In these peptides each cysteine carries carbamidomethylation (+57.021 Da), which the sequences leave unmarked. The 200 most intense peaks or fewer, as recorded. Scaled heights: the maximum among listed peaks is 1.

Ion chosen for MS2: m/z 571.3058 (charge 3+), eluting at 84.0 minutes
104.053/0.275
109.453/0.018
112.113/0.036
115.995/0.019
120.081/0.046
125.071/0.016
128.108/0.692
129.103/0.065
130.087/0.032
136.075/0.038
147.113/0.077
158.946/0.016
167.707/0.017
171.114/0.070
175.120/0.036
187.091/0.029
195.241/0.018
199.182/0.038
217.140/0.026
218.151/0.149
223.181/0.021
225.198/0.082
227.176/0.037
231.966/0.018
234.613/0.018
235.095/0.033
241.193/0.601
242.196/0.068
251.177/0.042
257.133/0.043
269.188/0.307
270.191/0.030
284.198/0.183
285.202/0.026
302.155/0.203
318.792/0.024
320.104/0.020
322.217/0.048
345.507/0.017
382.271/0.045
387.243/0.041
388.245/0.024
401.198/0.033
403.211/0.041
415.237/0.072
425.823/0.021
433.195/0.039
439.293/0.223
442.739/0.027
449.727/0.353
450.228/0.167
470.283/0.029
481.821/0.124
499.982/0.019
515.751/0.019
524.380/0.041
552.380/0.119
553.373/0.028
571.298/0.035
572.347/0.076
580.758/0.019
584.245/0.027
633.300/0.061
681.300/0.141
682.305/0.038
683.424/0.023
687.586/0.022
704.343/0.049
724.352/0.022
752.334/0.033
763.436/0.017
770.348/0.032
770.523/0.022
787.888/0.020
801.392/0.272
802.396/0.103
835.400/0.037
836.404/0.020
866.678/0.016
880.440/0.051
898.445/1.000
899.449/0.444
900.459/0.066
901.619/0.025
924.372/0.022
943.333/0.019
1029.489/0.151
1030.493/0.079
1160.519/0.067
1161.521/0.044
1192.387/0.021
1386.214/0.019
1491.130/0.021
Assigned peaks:
104.053 → imm. M
128.108 → a1
129.103 → y1-18
130.087 → y1-17
136.075 → imm. Y
147.113 → y1
171.114 → LG internal
199.182 → IL-28 internal
218.151 → y2
227.176 → IL internal
241.193 → a2
242.196 → a2 M+1
251.177 → b2-18
269.188 → b2
270.191 → b2 M+1
284.198 → ILG internal
285.202 → ILG internal M+1
302.155 → GLM internal
382.271 → b3
401.198 → y7^2
403.211 → PPAH internal
415.237 → LGLM internal
433.195 → GLMM internal
439.293 → b4
449.727 → y8^2
450.228 → y8^2 M+1
524.380 → a5
552.380 → b5
584.245 → PAHYD internal
633.300 → y5
681.300 → PPAHYD internal
682.305 → PPAHYD internal M+1
683.424 → b6
704.343 → y6
801.392 → y7
802.396 → y7 M+1
880.440 → y8-18
898.445 → y8
899.449 → y8 M+1
900.459 → y8 M+2
1029.489 → y9
1030.493 → y9 M+1
1160.519 → y10
1161.521 → y10 M+1
Proposed peptide: [Acetyl]-LILGLMMPPAHYDAK
P(correct): 0.99
PTMs: acetylation on the N-terminus | Molecular formula: C79H126N18O20S2 | Theoretical neutral mass: 1710.8837 Da | Intensity explained: 82% | Bond coverage: 11 of 14 | Observed mass: 1710.896 Da | Stretches of unproven order: L1-I2, H11-D13

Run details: The biological material was derived from Homo sapiens. The digest was prepared with trypsin. Fragmentation method: HCD.